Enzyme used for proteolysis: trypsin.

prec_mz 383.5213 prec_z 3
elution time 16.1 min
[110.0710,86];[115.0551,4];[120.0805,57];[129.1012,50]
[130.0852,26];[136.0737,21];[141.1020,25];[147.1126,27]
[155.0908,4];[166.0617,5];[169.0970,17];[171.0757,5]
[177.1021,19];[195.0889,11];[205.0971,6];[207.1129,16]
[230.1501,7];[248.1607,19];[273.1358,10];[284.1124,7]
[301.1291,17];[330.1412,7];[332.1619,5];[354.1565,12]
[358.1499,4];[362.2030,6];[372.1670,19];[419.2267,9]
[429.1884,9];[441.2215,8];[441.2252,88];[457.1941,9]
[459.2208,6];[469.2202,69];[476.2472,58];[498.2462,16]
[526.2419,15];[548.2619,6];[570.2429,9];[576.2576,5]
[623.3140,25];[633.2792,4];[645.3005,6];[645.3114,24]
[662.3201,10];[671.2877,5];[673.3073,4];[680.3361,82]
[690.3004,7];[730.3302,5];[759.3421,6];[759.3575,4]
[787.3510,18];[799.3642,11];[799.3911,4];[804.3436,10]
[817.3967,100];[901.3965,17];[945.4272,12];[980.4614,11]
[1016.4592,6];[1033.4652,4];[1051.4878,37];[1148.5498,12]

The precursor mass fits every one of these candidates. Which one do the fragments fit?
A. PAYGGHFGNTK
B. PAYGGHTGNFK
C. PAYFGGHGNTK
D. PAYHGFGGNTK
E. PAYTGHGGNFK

D, namely PAYHGFGGNTK. How many b and y ions match? 13 for A, 7 for B, 13 for C, 18 for D and 7 for E.

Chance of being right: 0.99
Matched peaks:
  147.1126 y1
  248.1607 y2
  362.2030 y3
  419.2267 y4
  476.2472 y5
  623.3140 y6
  680.3361 y7
  817.3967 y8
  273.1358 y8^3+
  980.4614 y9
  1051.4878 y10
  169.0970 b2
  332.1619 b3
  469.2202 b4
  526.2419 b5
  673.3073 b6
  730.3302 b7
  787.3510 b8
  901.3965 b9
  129.1012 y1-H2O
  130.0852 y1-NH3
  230.1501 y2-H2O
  459.2208 y5-NH3
  662.3201 y7-H2O
  799.3911 y8-H2O
  141.1020 a2
  441.2252 a4
  498.2462 a5
  645.3114 a6
  759.3575 a8
  1148.5498 p
  177.1021 int GF-CO
  195.0889 int HG
  205.0971 int GF
  301.1291 int YH
  330.1412 int GGNT
  358.1499 int YHG
  372.1670 int AYH
  429.1884 int AYHG
  110.0710 immonium H
  120.0805 immonium F
  136.0737 immonium Y